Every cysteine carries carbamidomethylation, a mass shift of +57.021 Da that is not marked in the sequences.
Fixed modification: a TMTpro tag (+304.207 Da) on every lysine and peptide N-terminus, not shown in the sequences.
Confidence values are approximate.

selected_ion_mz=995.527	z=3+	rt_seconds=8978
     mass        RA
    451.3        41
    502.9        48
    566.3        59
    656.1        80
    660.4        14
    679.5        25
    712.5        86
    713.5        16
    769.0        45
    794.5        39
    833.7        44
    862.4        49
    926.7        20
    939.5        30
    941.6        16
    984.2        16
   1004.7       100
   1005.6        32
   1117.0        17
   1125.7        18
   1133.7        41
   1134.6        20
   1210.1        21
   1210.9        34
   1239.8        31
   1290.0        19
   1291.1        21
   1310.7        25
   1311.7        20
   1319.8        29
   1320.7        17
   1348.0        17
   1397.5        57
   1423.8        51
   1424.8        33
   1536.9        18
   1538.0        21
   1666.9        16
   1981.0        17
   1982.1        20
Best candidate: VGEYWWNAILEGEEPIDIDK (0.99)
Modifications: only the fixed ones
Formula: C126[13C]14H208N26[15N]4O41
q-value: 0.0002
Interpreted peaks:
451.3,y1
502.9,y6++
566.3,y2
656.1,b8++
660.4,y9++
679.5,y3
712.5,b9++
769.0,b10++
794.5,y4
833.7,b11++
862.4,b12++
926.7,b13++
939.5,b5
1004.7,y6
1005.6,y6 iso1
1117.0,y16++
1125.7,b6
1133.7,y7
1134.6,y7 iso1
1210.1,b18++
1239.8,b7
1291.1,y19++
1310.7,b8
1311.7,b8 iso1
1319.8,y9
1320.7,y9 iso1
1423.8,b9
1424.8,b9 iso1
1536.9,b10
1538.0,b10 iso1
1981.0,b14
1982.1,b14 iso1

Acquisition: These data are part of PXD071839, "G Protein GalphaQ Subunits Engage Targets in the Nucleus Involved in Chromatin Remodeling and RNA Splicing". Sample from Homo sapiens. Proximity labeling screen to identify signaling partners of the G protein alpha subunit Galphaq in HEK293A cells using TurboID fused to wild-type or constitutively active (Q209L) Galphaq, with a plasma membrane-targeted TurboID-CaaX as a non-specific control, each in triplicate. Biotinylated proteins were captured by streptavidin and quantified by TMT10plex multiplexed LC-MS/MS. Sample conditions: strain: HEK293A; material: cells; extract: streptavidin pulldown of biotinylated proteins; multiplexed conditions: Galphaq(Q209L)-TurboID, Galphaq(wild type)-TurboID, TurboID-CaaX control. The peptides result from digestion with trypsin. Spectra were recorded on Orbitrap Fusion using CID fragmentation. Fragment m/z values are accurate only to about 0.5.